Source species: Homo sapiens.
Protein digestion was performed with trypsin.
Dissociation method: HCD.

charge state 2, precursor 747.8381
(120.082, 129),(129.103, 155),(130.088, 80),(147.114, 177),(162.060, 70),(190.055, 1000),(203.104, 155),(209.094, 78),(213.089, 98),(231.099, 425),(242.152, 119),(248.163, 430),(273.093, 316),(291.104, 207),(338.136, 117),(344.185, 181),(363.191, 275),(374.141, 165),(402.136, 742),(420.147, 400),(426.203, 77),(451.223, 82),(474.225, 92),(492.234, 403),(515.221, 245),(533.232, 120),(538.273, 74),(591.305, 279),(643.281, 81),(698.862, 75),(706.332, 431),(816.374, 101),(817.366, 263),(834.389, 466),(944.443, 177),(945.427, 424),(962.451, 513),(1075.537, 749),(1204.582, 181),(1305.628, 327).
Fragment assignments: y1+ at 147.114, y2+ at 248.163, y3+ at 363.191, y4+ at 492.234, y5+ at 591.305, y6+ at 706.332, y7+ at 834.389, y8+ at 962.451, y9+ at 1075.537, y9++ at 538.273, y10+ at 1204.582, y11+ at 1305.628, b1+ at 190.055, b2+ at 291.104, b3+ at 420.147, b4+ at 533.232, y1-H2O+ at 129.103, y1-NH3+ at 130.088, y4-H2O+ at 474.225, y7-H2O+ at 816.374, y7-NH3+ at 817.366, y8-H2O+ at 944.443, y8-NH3+ at 945.427, b2-H2O+ at 273.093, b3-H2O+ at 402.136, b4-H2O+ at 515.221, b5-H2O+ at 643.281, a1+ at 162.060, int. TE-CO at 203.104, int. TE-H2O at 213.089, int. TE at 231.099, int. LQ at 242.152, int. TEL at 344.185
Rank 1: (ac)-M(ox)TELQQDVEDTK
Match probability: 99%
Competing matches: none
Molecular formula: C60H99N15O27S
Calculated monoisotopic mass: 1493.6556 Da
Mass error: +4.1 ppm
Backbone bonds with an ion: 11 of 11
From protein: GRAM domain-containing protein 2B (GRAMD2B, Q96HH9)
Location: 1-12
Neutral mass: 1493.662 Da